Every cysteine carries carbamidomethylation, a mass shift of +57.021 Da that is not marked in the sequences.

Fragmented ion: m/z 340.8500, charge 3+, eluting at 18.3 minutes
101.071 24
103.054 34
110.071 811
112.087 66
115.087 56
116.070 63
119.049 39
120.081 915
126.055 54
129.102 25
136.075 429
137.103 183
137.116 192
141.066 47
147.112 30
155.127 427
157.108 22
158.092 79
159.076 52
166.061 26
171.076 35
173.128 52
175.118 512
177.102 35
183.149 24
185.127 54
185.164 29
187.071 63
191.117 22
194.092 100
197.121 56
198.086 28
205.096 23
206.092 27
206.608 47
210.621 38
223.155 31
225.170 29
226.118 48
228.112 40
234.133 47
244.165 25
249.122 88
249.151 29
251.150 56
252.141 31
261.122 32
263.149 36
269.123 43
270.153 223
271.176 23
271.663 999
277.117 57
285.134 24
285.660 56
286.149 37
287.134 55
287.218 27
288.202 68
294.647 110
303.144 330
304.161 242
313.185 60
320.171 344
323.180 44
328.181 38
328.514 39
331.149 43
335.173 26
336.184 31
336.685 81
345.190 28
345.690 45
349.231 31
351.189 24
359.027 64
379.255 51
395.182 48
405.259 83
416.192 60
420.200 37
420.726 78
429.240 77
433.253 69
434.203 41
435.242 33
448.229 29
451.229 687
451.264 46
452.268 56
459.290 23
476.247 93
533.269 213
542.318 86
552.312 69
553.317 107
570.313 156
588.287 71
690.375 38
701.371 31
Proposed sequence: YRLHFER
Reliability: 99%
Elemental formula: C47H69N15O11 | Mass error: -1.9 ppm | Matched intensity: 54% | Protein match: Guanine nucleotide-binding protein-like 1 (GNL1, P36915) | Taxon: Homo sapiens | Precursor neutral mass: 1019.528 Da | Residues whose order the peaks leave open: none
Assignments: imm. H 110.071; imm. R-17 112.087; imm. F 120.081; imm. Y 136.075; y1-18 157.108; y1-17 158.092; y1 175.118; int LH-28 223.155; y3^2 226.118; int FE-28 249.122; int LH 251.150; int FE 277.117; int HF 285.134; b4^2 285.660; y2-18 286.149; y2-17 287.134; y4^2 294.647; b2-17 303.144; y2 304.161; b2 320.171; precursor-17^3 335.173; y5^2 351.189; a3 405.259; y6-17^2 420.726; y6^2 429.240; b3 433.253; y3-17 434.203; y3 451.229; a4 542.318; b4 570.313; y4 588.287; y5 701.371

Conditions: The origin of the sample is Homo sapiens. Conditions of this sample: strain: HEK293; material: cells; extract: total proteome; method: SILAC labelling; fraction: 12. Protein cleavage by trypsin. Fragmentation method: HCD.